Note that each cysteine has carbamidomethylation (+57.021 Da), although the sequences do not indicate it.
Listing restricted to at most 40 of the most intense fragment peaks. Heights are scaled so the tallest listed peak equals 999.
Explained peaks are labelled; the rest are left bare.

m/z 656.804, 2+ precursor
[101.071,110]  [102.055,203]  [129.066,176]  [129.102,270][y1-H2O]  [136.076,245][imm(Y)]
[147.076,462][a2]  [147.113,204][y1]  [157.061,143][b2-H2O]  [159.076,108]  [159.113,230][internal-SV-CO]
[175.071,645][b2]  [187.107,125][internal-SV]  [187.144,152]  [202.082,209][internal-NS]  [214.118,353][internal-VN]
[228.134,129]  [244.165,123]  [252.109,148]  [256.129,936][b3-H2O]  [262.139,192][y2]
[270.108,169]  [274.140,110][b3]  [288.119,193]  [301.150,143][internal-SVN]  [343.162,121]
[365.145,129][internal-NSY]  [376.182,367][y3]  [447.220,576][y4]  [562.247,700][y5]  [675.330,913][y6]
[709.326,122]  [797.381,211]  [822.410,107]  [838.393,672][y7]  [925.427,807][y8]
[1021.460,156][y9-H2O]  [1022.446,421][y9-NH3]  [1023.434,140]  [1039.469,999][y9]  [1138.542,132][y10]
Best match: SSVNSYLDANDK
Estimated confidence: 99%
Modified residues: none
Calculated monoisotopic mass: 1311.5943 Da
Bond coverage: 10 of 11
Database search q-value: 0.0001
Source protein: Aminoacyl-histidine dipeptidase (GL50803_0015832, A0A644FAV9)
Residues: 386-397
Neutral mass: 1311.593 Da

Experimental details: Taxonomy: Giardia lamblia ATCC 50803. Recorded for this sample: material: trophozoite cells; medium: TYI-S-33; strain: WB-C6; genotype: parental, metronidazole sensitive. Enzymatic digestion was performed using trypsin. Spectra were recorded on Q Exactive Plus using HCD fragmentation.